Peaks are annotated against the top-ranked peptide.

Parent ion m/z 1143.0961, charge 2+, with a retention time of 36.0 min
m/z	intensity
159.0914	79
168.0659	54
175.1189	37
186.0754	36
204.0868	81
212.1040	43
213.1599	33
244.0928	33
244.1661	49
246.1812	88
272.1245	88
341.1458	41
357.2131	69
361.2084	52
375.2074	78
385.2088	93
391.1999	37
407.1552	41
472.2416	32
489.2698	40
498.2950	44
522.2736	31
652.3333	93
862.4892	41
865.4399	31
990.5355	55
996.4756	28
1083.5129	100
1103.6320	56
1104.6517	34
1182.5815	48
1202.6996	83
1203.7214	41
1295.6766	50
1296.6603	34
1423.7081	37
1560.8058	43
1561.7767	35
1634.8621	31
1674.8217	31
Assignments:
| m/z | ion |
|---|---|
| 246.1812 | y2 +VK |
| 361.2084 | y3 +D |
| 489.2698 | y4 +Q |
| 652.3333 | y5 +Y |
| 865.4399 | y7 +NV |
| 996.4756 | y8 +M |
| 1083.5129 | y9 +S |
| 1182.5815 | y10 +V |
| 1295.6766 | y11 +L |
| 1423.7081 | y12 +Q |
| 1560.8058 | y13 +H |
| 1674.8217 | y14 +N |
| 272.1245 | b3 +GVD |
| 385.2088 | b4 +I |
| 498.2950 | b5 +I |
| 862.4892 | b8 +LNH |
| 990.5355 | b9 +Q |
| 1103.6320 | b10 +L |
| 1202.6996 | b11 +V |
| 472.2416 | y4-NH3 |
| 357.2131 | a4 |
| 213.1599 | int LV |
| 244.0928 | int QD |
| 391.1999 | int VYQ |
| 407.1552 | int YQD |
Likeliest peptide: GVDIILNHQLVSMNVYQDVK
ID confidence: probable
PTMs: none | Chemical formula: C101H165N27O31S | Calculated mass: 2284.1886 Da | Cleavages seen: 15 of 19 | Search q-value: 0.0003

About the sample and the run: The analysed material came from Trichuris suis. SDS-PAGE band excised, reduced, alkylated, in-gel trypsin digestion; nano-LC on Acclaim PepMap C18 (25 cm) with acetonitrile/formic acid gradient; Q Exactive HF Orbitrap, positive mode, top-10 HCD data-dependent acquisition. The proteins were cleaved with trypsin.